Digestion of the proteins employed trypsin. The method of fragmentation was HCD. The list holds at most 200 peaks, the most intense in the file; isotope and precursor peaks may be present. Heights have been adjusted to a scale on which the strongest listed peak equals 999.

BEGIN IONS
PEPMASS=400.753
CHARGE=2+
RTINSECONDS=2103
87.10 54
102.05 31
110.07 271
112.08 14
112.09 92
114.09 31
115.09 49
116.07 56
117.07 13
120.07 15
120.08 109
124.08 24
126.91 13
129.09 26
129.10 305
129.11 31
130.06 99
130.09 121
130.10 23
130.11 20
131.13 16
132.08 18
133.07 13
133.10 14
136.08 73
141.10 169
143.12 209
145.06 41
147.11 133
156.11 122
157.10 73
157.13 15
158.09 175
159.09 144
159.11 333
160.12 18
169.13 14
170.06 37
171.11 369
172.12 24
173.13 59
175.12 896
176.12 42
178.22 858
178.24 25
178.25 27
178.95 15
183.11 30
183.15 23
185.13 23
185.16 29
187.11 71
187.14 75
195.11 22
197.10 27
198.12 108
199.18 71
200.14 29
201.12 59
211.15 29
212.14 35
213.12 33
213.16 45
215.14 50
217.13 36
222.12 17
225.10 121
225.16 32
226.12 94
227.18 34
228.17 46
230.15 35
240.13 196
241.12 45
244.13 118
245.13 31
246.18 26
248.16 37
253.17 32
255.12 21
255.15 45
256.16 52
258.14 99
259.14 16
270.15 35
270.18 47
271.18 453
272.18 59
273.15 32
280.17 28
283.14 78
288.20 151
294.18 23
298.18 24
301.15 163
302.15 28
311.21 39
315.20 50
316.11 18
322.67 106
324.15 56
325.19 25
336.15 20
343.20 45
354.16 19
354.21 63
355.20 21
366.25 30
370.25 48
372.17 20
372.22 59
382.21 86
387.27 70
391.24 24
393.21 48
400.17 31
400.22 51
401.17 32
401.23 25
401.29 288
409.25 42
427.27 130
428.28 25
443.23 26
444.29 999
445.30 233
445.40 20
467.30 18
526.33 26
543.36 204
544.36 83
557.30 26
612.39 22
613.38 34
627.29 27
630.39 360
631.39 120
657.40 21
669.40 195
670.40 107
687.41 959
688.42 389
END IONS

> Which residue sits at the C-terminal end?
R (arginine).

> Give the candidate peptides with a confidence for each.
- LGSVGVLR (near certain, 99%)

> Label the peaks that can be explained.
175.12: y1+; 288.20: y2+; 387.27: y3+; 444.29: y4+; 543.36: y5+; 630.39: y6+; 687.41: y7+; 171.11: b2+; 258.14: b3+; 158.09: y1-NH3+; 271.18: y2-NH3+; 370.25: y3-NH3+; 427.27: y4-NH3+; 526.33: y5-NH3+; 612.39: y6-H2O+; 669.40: y7-H2O+; 240.13: b3-H2O+; 143.12: a2+; 230.15: a3+; 117.07: int(GS-CO); 129.10: int(VG-CO); 145.06: int(GS); 157.10: int(VG); 159.11: int(SV-CO); 185.16: int(VL-CO); 187.11: int(SV); 213.16: int(VL); 226.12: int(GSV-H2O); 244.13: int(GSV); 256.16: int(VGV); 270.18: int(GVL); 301.15: int(GSVG); 343.20: int(SVGV); 112.09: immonium R-NH3; 129.11: immonium R; 160.12: int(SV-CO) iso1; 172.12: b2+ iso1; 176.12: y1+ iso1; 272.18: y2-NH3+ iso1; 302.15: int(GSVG) iso1; 445.30: y4+ iso1; 544.36: y5+ iso1; 631.39: y6+ iso1; 688.42: y7+ iso1

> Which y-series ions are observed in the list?
y1, y2, y3, y4, y5, y6 and y7.

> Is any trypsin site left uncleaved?
None.